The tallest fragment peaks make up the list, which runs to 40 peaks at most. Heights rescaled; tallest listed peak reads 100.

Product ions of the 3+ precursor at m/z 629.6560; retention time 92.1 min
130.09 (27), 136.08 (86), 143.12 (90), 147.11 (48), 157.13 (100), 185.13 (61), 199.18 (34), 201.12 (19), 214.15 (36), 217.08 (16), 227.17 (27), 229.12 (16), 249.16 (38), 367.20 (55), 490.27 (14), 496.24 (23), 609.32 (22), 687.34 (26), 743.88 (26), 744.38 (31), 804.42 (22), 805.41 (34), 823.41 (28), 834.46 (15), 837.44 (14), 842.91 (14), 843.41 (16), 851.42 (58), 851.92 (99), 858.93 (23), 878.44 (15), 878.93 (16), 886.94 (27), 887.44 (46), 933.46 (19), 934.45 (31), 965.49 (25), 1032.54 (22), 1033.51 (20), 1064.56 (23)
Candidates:
#1 LASELDH(+57.02)VQEVLEGYK - about even
#2 LASELD(+57.02)HVQEVLEGYK - less likely
Neutral mass: 1885.946 Da
Marked peaks (top candidate):
  130.09 y1-NH3
  136.08 imm(Y)
  147.11 y1
  157.13 a2
  185.13 b2
  201.12 internal-LD-CO
  217.08 internal-SE
  229.12 internal-LD
  367.20 y3
  496.24 y4
  609.32 y5
  687.34 y11^2
  743.88 y12^2
  744.38 y12^2 iso1
  823.41 b7
  837.44 y7
  842.91 y14-H2O^2
  843.41 y14-NH3^2
  851.92 y14^2
  878.44 y15-H2O^2
  878.93 y15-NH3^2
  887.44 y15^2
  965.49 y8
  1033.51 b9-NH3
  1064.56 y9

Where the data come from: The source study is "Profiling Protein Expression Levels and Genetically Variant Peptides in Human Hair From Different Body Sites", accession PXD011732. Sample from Homo sapiens. The enzyme used for digestion was trypsin. Fragmentation by HCD; spectra measured on Q Exactive.